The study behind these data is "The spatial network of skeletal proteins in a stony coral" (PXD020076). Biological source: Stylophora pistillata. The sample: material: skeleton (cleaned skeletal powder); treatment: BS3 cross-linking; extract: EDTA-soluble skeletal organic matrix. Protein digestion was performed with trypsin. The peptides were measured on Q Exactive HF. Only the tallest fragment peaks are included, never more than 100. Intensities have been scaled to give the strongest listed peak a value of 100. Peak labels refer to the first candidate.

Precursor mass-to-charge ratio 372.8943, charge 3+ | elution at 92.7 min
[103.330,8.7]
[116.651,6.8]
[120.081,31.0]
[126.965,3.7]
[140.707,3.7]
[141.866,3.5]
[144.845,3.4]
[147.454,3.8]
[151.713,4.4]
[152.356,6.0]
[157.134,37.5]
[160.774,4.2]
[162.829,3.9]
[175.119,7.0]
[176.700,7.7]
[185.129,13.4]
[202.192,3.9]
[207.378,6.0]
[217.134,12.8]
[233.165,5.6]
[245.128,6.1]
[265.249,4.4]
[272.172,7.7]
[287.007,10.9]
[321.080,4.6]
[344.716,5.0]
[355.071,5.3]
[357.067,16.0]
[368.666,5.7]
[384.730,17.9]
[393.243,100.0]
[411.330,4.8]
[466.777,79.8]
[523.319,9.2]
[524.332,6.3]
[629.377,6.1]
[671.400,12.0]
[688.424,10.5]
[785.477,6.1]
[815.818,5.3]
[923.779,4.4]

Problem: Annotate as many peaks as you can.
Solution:
y1 +R	175.119
y2 +P	272.172
y5 +FLR	688.424
y5 2+	344.716
y6 +P	785.477
y6 2+	393.243
y7 2+ +F	466.777
y8 2+ +L	523.319
b2 +AL	185.129
y4-NH3	524.332
y6-NH3 2+	384.730
a2	157.134
int FP-CO	217.134
int FP	245.128
imm F	120.081

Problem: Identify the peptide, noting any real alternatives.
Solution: ALFPFLRPR (prob. 99%)

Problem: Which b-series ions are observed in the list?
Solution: b2.

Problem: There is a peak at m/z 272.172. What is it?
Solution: The annotation at m/z 272.172 is y2, which stands for the last 2 residues (PR), charge 1+.